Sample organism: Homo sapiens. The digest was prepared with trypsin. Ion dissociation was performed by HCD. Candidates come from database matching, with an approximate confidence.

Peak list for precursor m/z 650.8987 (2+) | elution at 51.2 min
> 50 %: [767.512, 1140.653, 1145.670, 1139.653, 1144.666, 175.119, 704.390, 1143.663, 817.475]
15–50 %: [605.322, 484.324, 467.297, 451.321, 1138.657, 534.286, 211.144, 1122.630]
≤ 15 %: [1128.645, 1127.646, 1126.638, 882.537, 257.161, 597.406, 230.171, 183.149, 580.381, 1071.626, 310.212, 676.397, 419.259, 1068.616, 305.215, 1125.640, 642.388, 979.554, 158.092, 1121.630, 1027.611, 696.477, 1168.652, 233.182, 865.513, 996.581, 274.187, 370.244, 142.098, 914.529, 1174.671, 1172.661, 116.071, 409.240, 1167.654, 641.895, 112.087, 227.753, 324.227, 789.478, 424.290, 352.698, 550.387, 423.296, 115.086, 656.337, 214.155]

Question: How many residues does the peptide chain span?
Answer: It has 9 residues.

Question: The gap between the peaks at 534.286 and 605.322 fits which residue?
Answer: Observed 71.036, residue mass 71.037, matched to alanine (A).

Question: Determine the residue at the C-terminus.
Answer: R = arginine.

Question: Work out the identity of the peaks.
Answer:
| m/z | ion |
|---|---|
| 175.119 | y1 |
| 274.187 | y2 |
| 484.324 | y4 |
| 597.406 | y5 |
| 696.477 | y6 |
| 767.512 | y7 |
| 882.537 | y8 |
| 419.259 | b1 |
| 534.286 | b2 |
| 605.322 | b3 |
| 704.390 | b4 |
| 817.475 | b5 |
| 914.529 | b6 |
| 1027.611 | b7 |
| 158.092 | y1-NH3 |
| 257.161 | y2-NH3 |
| 370.244 | y3-NH3 |
| 467.297 | y4-NH3 |
| 580.381 | y5-NH3 |
| 865.513 | y8-NH3 |
| 676.397 | a4 |
| 789.478 | a5 |
| 641.895 | precursor-H2O²⁺ |
| 642.388 | precursor-NH3²⁺ |
| 183.149 | int LP-CO |
| 211.144 | int LP |
| 310.212 | int VLP |
| 324.227 | int LPL |
| 423.296 | int VLPL |
| 112.087 | immonium R-NH3 |
| 305.215 | tag ion |

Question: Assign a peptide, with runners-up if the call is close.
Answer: (+304.21)-NDAVLPLVR
Assignment confidence: 99%

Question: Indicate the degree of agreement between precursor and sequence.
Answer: That is an error of -0.5 ppm, since the calculated m/z is 650.8990.